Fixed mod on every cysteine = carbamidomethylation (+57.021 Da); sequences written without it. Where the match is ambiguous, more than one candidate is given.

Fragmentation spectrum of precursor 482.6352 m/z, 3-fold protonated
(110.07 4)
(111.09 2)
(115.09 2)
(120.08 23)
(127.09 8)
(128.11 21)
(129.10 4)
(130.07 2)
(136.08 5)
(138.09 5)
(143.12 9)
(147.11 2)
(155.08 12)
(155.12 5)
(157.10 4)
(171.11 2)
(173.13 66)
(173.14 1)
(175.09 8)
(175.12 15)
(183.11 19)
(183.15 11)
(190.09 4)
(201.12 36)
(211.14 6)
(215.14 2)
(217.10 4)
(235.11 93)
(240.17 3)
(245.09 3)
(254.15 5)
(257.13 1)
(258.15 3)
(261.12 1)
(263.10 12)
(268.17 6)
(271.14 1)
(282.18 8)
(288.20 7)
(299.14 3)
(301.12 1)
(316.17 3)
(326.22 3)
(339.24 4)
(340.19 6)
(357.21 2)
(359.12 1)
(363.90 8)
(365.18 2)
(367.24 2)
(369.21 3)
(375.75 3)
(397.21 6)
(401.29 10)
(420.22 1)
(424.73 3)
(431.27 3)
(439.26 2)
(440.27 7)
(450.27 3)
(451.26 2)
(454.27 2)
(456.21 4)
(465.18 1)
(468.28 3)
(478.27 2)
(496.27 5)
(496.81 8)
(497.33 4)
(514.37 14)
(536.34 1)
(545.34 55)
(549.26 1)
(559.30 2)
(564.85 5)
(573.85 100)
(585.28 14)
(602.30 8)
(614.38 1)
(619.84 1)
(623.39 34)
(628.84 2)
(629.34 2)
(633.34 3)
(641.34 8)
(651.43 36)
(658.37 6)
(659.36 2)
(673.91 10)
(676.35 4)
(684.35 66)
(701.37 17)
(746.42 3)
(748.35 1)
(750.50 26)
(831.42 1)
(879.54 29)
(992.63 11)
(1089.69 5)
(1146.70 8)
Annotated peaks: y1 +R at 175.12, y2 +L at 288.20, y3 +L at 401.29, y4 +L at 514.37, y5 +H at 651.43, y5++ at 326.22, y6 +V at 750.50, y6++ at 375.75, y7 +E at 879.54, y7++ at 440.27, y8 +L at 992.63, y8++ at 496.81, y9 +P at 1089.69, y9++ at 545.34, y10 +G at 1146.70, y10++ at 573.85, y11++ +V at 623.39, y12++ +T at 673.91, b2 +VT at 201.12, b4 +VG at 357.21, b5 +P at 454.27, y6-NH3++ at 367.24, y7-H2O++ at 431.27, y9-H2O++ at 536.34, y10-H2O++ at 564.85, y11-H2O++ at 614.38, b2-H2O at 183.11, b3-H2O at 282.18, a2 at 173.13, int GP-CO at 127.09, int VG-CO at 129.10, int GP at 155.08, int VG at 157.10, int PL-CO at 183.15, int PL at 211.14, int VGP at 254.15, int TVG at 258.15, int GPL at 268.17, int PLE at 340.19, int GPLE at 397.21, int PLEV at 439.26, immonium H at 110.07
Sequences that fit:
1. VTVGPLEVHLLLR: 0.99
Formula: C67H116N18O17; Error: +5.0 ppm; Explained intensity: 60%; Bond coverage: 12 of 12; Observed mass: 1444.884 Da; Residues whose order the peaks leave open: none

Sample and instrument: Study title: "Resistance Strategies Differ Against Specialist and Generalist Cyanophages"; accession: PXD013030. Sample conditions: organism: Synechococcus; treatment: cyanophage infection. Digestion: trypsin. Note that the data were acquired on Q Exactive with HCD fragmentation.